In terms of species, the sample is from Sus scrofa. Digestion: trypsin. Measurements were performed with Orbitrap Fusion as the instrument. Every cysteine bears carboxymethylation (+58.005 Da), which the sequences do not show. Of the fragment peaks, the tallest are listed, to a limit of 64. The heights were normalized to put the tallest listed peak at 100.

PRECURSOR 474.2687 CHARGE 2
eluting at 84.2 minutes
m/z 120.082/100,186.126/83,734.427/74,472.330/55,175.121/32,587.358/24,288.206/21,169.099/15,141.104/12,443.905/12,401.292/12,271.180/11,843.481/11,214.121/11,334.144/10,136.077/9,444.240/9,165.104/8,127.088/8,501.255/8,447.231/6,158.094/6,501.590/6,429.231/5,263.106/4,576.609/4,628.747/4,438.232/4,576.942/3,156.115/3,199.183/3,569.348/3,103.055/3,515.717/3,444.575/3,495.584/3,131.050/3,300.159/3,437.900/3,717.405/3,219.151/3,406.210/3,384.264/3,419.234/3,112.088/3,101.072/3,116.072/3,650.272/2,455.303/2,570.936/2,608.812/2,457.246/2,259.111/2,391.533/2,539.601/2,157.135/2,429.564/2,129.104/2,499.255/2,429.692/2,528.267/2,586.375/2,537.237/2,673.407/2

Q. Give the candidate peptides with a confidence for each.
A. NVFDALIR 0.99

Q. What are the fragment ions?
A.
120.082  Imm-F
186.126  a2
734.427  y6
472.330  y4
175.121  y1
587.358  y5
288.206  y2
401.292  y3
271.180  y2-NH3
214.121  b2
334.144  int(FDA)
447.231  int(FDAL)
158.094  y1-NH3
263.106  int(FD)
569.348  y5-H2O
300.159  int(DAL)
717.405  y6-NH3
384.264  y3-NH3
112.088  Imm-R-NH3
455.303  y4-NH3